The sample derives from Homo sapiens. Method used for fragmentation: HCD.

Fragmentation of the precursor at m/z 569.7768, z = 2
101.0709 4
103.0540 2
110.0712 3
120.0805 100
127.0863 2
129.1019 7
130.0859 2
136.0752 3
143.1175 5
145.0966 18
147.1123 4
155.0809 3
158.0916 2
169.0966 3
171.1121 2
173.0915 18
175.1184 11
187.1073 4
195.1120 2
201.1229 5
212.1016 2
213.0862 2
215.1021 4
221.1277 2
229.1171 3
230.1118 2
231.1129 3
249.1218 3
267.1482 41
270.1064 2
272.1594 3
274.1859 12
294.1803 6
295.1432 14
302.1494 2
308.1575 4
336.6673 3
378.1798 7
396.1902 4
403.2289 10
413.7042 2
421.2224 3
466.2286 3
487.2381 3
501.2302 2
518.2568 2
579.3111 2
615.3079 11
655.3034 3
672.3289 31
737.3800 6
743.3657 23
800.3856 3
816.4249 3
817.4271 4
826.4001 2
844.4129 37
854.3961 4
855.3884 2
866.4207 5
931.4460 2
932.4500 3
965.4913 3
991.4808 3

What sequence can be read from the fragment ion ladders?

The 2+ precursor at m/z 569.7768 corresponds to a neutral mass of 1137.539 Da.

y ladder as read from the C-terminus, with water plus a proton (19.018) as the base:
y1 175.1184: +156.1006 = R
y2 274.1859: +99.0675 = V
y3 403.2289: +129.0430 = E
y4 518.2568: +115.0279 = D
y5 615.3079: +97.0511 = P
y6 672.3289: +57.0210 = G
y7 743.3657: +71.0368 = A
y8 844.4129: +101.0472 = T
y9 991.4808: +147.0679 = F
MH+ minus the last y ion: 147.07 = F

b-ion ladder, read starting at the N-terminus, from a single proton (1.007):
b2 295.1432: +294.1359 = a gap consistent with F + F
b3 396.1902: +101.0470 = T

The spectrum matches FFTAGPDEVR, whose calculated mass is 1137.545 Da.

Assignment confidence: 99%
Fragment assignments: [(120.0805, "imm(F)"), (267.1482, "a(2)"), (844.4129, "y(8)"), (672.3289, "y(6)"), (743.3657, "y(7)"), (145.0966, "internal TA-CO"), (173.0915, "internal TA"), (295.1432, "b(2)"), (274.1859, "y(2)"), (615.3079, "y(5)"), (175.1184, "y(1)"), (403.2289, "y(3)"), (378.1798, "b(3)-H2O"), (201.1229, "internal EV-CO"), (396.1902, "b(3)"), (308.1575, "y(5)++"), (249.1218, "internal FT"), (991.4808, "y(9)"), (229.1171, "internal EV"), (155.0809, "internal GP"), (655.3034, "y(6)-NH3"), (487.2381, "y(9)-H2O++"), (231.1129, "internal FT-H2O"), (336.6673, "y(6)++"), (518.2568, "y(4)"), (127.0863, "internal GP-CO"), (221.1277, "internal FT-CO"), (270.1064, "internal GPD"), (213.0862, "internal PD"), (212.1016, "internal TAG-H2O"), (826.4001, "y(8)-H2O"), (413.7042, "y(8)-H2O++"), (501.2302, "y(4)-NH3"), (230.1118, "internal TAG"), (158.0916, "y(1)-NH3")]